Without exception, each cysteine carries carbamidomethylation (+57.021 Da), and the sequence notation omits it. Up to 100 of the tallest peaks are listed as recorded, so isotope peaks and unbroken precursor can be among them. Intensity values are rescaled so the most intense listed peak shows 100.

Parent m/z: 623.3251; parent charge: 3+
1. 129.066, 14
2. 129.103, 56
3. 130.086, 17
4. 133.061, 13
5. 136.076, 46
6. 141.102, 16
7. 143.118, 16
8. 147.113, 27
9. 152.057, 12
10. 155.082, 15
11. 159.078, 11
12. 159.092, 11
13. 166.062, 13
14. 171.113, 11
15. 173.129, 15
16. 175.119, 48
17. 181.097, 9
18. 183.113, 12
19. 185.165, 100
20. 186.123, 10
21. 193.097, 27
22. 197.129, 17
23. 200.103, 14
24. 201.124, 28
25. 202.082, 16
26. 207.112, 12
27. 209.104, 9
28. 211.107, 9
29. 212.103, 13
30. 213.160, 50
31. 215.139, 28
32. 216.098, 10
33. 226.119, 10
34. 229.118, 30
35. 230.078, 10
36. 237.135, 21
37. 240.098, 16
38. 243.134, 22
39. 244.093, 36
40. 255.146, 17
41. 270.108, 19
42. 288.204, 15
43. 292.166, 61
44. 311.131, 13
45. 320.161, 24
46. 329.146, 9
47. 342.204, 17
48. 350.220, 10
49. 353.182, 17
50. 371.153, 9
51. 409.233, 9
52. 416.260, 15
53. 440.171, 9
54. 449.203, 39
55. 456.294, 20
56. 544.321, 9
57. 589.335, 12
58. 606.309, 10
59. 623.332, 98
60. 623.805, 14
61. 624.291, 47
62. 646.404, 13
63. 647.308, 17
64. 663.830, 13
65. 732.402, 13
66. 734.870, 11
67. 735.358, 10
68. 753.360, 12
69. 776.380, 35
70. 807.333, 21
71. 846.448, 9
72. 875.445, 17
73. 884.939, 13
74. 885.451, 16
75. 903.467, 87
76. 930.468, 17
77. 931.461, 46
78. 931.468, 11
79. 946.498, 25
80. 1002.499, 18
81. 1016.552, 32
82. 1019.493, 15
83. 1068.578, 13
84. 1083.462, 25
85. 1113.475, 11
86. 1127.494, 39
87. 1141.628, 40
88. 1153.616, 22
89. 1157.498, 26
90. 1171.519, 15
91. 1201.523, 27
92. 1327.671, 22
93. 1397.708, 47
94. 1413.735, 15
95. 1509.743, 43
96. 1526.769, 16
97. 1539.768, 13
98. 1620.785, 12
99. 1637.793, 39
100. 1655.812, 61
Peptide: VLEQASSHIGNSTQAAVR 99%
Modified residues: none
Error: -0.7 ppm
Intensity explained: 27%
Backbone bonds with an ion: 11 of 17
From protein: Atlastin-3 (Atl3, Q91YH5)
Protein positions: 510-527
Species: Mus musculus
Precursor neutral mass: 1866.953 Da
Assignments: 175.12 -> y1, 185.17 -> a2, 213.16 -> b2, 329.15 -> internal EQA, 342.20 -> b3, 416.26 -> y4, 544.32 -> y5, 732.40 -> y7, 846.45 -> y8, 885.45 -> y9-18, 903.47 -> y9, 1016.55 -> y10, 1153.62 -> y11, 1327.67 -> y13, 1509.74 -> y15-17, 1526.77 -> y15, 1637.79 -> y16-18, 1655.81 -> y16

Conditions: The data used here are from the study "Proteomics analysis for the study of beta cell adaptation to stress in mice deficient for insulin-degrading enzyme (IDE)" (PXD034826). Derived from Mus musculus. Sample conditions: strain: NOD; material: pancreatic islets. The protease used was trypsin. Instrument = timsTOF. Peaks come from MaxQuant's processed lists, in which most multiply charged fragments are given as 1+.